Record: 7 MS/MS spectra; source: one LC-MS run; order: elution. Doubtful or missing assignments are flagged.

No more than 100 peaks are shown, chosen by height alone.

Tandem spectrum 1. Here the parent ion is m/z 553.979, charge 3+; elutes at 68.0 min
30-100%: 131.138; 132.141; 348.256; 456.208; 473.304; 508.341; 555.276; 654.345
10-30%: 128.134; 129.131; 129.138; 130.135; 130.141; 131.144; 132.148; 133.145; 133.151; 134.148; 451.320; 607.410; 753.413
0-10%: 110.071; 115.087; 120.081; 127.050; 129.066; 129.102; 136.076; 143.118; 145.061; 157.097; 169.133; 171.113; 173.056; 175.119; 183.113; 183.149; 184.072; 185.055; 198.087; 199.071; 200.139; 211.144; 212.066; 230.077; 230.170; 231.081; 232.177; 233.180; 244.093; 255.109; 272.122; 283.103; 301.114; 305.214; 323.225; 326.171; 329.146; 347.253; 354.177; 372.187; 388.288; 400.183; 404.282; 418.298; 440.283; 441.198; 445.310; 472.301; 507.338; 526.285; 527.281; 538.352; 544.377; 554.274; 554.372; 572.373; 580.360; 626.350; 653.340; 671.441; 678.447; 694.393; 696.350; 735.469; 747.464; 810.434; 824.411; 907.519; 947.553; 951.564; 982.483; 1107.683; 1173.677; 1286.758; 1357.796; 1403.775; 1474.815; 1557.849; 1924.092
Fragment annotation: 508.34: y2, 131.14: tag reporter, 132.14: tag reporter, 654.35: b3, 456.21: b1, 607.41: y3, 451.32: y1, 130.14: tag reporter, 133.15: tag reporter, 129.13: tag reporter, 128.13: tag reporter, 130.14: tag reporter, 129.14: tag reporter, 134.15: tag reporter, 131.14: tag reporter, 132.15: tag reporter, 753.41: b4, 133.15: tag reporter, 230.08: internal GDG, 527.28: a2, 272.12: internal VGD, 305.21: intact tag, 173.06: internal GD, 626.35: a3, 329.15: internal VGDG, 157.10: internal VG, 143.12: internal AV-28, 301.11: internal GDGA, 678.45: y4, 735.47: y5, 145.06: internal GD-28, 810.43: b5, 244.09: internal DGA, 907.52: y7, 129.10: internal VG-28, 171.11: internal AV, 129.07: internal GA, 982.48: b7, 231.08: internal GDG+i
Sequences that fit: {"(tmtpro)-C(triox)VVVGDGAVGK(tmtpro)": "90%"}
Bond coverage: 9 of 10

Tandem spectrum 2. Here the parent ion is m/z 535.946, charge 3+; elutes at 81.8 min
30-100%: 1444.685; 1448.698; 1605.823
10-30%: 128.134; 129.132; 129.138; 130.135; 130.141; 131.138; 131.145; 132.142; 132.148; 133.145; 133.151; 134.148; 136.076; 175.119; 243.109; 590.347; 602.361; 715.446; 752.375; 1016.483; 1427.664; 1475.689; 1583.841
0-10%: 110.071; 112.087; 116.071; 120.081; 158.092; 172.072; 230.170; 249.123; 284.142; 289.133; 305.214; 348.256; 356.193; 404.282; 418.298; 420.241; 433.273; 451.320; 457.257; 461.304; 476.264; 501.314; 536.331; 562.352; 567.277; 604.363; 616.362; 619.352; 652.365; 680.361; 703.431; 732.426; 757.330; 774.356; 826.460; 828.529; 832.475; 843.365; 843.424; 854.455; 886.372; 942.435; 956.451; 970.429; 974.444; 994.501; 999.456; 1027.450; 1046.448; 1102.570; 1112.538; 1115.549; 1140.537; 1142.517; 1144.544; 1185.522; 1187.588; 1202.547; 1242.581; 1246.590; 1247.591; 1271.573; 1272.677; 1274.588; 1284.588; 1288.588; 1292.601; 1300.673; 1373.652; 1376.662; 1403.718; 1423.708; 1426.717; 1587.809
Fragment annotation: 1605.82: precursor, 175.12: y1, 131.14: tag reporter, 131.15: tag reporter, 128.13: tag reporter, 133.15: tag reporter, 129.13: tag reporter, 134.15: tag reporter, 130.14: tag reporter, 132.15: tag reporter, 130.14: tag reporter, 1016.48: y8, 129.14: tag reporter, 133.15: tag reporter, 132.14: tag reporter, 590.35: b3, 752.38: y6, 1185.52: y10-17, 476.26: y4, 120.08: imm F, 1272.68: a9, 1300.67: b9, 1187.59: b8, 886.37: y7-17, 158.09: y1-17, 461.30: b2, 1202.55: y10, 999.46: y8-17, 404.28: b1, 854.46: b5, 703.43: b4, 562.35: a3, 112.09: imm R-17, 305.21: intact tag, 289.13: y2-17, 826.46: a5
Sequences that fit: {"(tmtpro)-VGEIEFEGLMR plus a sodium ion in place of a proton (+21.982 Da), site not determined": "90%"}
Taxon: Rattus norvegicus

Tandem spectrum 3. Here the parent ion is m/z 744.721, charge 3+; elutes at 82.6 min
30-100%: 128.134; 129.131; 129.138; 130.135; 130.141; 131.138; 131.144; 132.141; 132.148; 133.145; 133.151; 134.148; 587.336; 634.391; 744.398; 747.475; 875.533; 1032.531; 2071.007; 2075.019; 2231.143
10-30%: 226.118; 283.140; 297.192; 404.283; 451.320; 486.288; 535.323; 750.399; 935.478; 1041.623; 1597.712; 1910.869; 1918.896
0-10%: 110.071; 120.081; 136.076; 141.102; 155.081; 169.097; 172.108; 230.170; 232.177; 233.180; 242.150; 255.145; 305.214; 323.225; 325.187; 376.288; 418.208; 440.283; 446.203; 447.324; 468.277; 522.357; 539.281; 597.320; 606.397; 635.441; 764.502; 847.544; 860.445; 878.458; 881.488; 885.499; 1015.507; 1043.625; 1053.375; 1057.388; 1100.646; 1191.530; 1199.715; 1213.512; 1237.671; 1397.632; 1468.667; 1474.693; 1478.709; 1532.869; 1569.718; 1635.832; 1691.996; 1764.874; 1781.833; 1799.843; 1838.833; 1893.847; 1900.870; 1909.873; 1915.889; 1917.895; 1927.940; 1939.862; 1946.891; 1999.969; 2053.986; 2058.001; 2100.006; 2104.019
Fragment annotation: none
Sequences that fit: unassigned

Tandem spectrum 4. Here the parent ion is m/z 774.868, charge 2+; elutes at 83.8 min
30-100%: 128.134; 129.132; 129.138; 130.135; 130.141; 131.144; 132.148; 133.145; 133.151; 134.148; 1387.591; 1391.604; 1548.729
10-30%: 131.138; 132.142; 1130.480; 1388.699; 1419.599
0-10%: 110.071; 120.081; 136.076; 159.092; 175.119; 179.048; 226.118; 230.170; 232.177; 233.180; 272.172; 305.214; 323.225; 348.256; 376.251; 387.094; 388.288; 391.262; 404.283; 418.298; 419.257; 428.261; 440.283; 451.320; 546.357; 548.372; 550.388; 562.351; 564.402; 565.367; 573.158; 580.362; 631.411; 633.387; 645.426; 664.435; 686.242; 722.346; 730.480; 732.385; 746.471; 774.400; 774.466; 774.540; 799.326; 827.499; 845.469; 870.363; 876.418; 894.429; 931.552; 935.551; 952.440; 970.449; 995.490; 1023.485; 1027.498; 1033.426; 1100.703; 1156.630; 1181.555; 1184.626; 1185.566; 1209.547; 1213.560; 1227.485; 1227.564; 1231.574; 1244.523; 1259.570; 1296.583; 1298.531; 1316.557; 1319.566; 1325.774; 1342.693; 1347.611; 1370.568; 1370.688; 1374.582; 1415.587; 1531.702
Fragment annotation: 1548.73: precursor, 128.13: tag reporter, 133.15: tag reporter, 129.13: tag reporter, 130.14: tag reporter, 131.14: tag reporter, 129.14: tag reporter, 134.15: tag reporter, 130.14: tag reporter, 132.15: tag reporter, 133.15: tag reporter, 131.14: tag reporter, 132.14: tag reporter, 1130.48: y10, 419.26: b1, 1342.69: a10, 305.21: intact tag, 1370.69: b10, 136.08: imm Y, 870.36: y8, 391.26: a1, 387.09: y3, 179.05: y1, 1033.43: y9, 799.33: y7, 573.16: y5, 686.24: y6
Sequences that fit: {"(tmtpro)-NPYALLGEGEC(cam) with a sodium ion in place of a proton (+21.982 Da); the site is not settled": "40%", "another sequence or form": "60%"}

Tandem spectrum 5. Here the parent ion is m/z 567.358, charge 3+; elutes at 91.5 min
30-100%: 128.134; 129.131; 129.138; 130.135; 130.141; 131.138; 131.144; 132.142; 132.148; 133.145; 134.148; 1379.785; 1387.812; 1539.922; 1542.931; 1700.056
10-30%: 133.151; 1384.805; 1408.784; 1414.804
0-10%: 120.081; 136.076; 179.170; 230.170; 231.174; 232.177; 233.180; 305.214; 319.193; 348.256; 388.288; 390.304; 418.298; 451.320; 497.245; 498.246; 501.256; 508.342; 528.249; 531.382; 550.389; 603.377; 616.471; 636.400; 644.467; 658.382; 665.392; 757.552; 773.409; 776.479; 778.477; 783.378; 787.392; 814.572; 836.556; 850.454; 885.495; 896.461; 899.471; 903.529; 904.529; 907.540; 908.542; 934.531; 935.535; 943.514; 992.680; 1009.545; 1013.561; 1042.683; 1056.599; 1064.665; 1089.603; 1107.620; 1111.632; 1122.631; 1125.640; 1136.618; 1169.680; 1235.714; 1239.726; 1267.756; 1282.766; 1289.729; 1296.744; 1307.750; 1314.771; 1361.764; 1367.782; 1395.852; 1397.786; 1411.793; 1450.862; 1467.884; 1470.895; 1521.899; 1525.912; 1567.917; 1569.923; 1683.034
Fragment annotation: 1700.06: precursor, 129.14: tag reporter, 128.13: tag reporter, 132.15: tag reporter, 130.14: tag reporter, 129.13: tag reporter, 131.14: tag reporter, 134.15: tag reporter, 130.14: tag reporter, 133.15: tag reporter, 131.14: tag reporter, 132.14: tag reporter, 133.15: tag reporter, 1064.67: b7, 636.40: y4, 418.30: b1, 1282.77: y10, 305.21: intact tag, 531.38: b2, 943.51: y7, 1056.60: y8, 644.47: b3, 451.32: y1, 1169.68: y9, 390.30: a1, 757.55: b4, 773.41: y5, 814.57: b5, 508.34: y2, 616.47: a3
Sequences that fit: {"(tmtpro)-ILILGLDGAGK(tmtpro) with a sodium ion in place of a proton (+21.982 Da); the site is not settled": "40%", "another sequence or form": "60%"}

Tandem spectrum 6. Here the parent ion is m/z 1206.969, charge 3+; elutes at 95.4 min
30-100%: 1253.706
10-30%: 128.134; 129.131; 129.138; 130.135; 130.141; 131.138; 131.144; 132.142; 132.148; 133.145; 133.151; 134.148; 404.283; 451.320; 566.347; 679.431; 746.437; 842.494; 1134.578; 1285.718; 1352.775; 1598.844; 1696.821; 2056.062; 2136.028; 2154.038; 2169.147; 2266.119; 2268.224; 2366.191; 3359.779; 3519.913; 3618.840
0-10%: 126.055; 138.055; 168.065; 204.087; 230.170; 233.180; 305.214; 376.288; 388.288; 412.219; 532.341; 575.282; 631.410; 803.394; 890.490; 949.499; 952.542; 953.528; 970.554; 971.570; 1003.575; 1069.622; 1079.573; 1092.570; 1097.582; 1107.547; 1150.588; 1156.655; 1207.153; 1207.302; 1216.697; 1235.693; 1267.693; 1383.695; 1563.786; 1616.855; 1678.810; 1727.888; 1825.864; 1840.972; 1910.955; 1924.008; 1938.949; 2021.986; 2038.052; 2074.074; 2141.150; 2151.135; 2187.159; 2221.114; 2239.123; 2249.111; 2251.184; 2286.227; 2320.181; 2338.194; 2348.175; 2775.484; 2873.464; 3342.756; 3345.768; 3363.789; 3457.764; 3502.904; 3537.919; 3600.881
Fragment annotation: 1253.71: y8, 2169.15: b18-98, 2154.04: b17, 131.14: tag reporter, 132.14: tag reporter, 1285.72: b10-98, 128.13: tag reporter, 451.32: y1, 129.13: tag reporter, 130.14: tag reporter, 2056.06: b17-98, 746.44: b4, 133.15: tag reporter, 129.14: tag reporter, 2366.19: b19, 132.15: tag reporter, 133.15: tag reporter, 134.15: tag reporter, 130.14: tag reporter, 842.49: y4, 131.14: tag reporter, 1696.82: b13, 2268.22: b19-98, 566.35: y2, 679.43: y3, 1598.84: b13-98, 404.28: b1, 1352.78: y9, 2136.03: b17-18, 1825.86: b14, 970.55: y5, 1938.95: b15, 1235.69: y8-18, 305.21: intact tag, 532.34: b2, 2021.99: b16-18, 2249.11: b18-18, 1069.62: y6, 631.41: b3, 2338.19: a19, 1727.89: b14-98, 2775.48: y23-98, 412.22: internal PSVQ, 953.53: y5-17, 1216.70: b9, 2348.18: b19-18, 1840.97: b15-98, 1003.58: b7, 1910.96: a15, 1156.66: y7, 890.49: b6, 376.29: a1, 1563.79: b12-18, 1678.81: b13-18, 575.28: internal PSVQY, 952.54: y5-18, 1383.70: b10, 2873.46: y23
Sequences that fit: {"(tmtpro)-VQVDGSIGRS(ph)PTDEITNLVPSVQYLDK(tmtpro)": "98%"}
Bond coverage: 21 of 26
Taxon: Rattus norvegicus

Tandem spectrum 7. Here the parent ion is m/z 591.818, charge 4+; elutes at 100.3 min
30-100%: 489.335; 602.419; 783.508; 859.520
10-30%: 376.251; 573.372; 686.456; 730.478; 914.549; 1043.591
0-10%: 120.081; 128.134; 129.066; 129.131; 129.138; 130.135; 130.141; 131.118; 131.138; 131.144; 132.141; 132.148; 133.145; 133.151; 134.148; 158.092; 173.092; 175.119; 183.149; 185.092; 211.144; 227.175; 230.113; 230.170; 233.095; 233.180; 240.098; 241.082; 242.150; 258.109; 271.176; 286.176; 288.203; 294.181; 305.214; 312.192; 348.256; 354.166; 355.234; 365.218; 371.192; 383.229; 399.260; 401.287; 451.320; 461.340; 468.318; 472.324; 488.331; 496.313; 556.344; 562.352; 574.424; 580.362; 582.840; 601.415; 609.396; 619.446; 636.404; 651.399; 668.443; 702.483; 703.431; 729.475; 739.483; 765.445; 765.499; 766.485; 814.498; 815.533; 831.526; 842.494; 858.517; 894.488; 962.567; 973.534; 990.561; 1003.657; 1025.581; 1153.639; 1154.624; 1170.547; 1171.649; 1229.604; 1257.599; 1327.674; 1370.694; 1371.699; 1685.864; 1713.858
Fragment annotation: 489.34: b2, 376.25: b1, 120.08: imm F, 132.15: tag reporter, 128.13: tag reporter, 129.13: tag reporter, 129.14: tag reporter, 133.15: tag reporter, 130.14: tag reporter, 134.15: tag reporter, 130.14: tag reporter, 131.14: tag reporter, 451.32: y1, 133.15: tag reporter, 132.14: tag reporter, 131.14: tag reporter, 348.26: a1, 636.40: b3, 461.34: a2, 1370.69: b9, 894.49: b5, 305.21: intact tag, 1257.60: b8, 765.45: b4, 651.40: y3, 580.36: y2, 1713.86: b12, 1685.86: a12, 1371.70: b9+i, 562.35: y2-18, 1229.60: a8
Sequences that fit: {"(tmtpro)-ALFEEVPELLTEAEK(tmtpro) with a calcium ion in place of two protons (+37.947 Da) (unlocalised)": "90%"}
Taxon: Rattus norvegicus

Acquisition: Sample origin: Rattus norvegicus. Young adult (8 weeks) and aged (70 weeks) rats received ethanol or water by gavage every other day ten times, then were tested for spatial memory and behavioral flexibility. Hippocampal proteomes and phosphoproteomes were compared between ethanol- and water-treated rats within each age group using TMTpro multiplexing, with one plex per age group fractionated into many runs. Sample conditions: material: hippocampus; time: aged (70 weeks old at start); tmt mix: ethanol gavage and water gavage rats; fraction: 22. Enzyme: trypsin. Run on Q Exactive HF.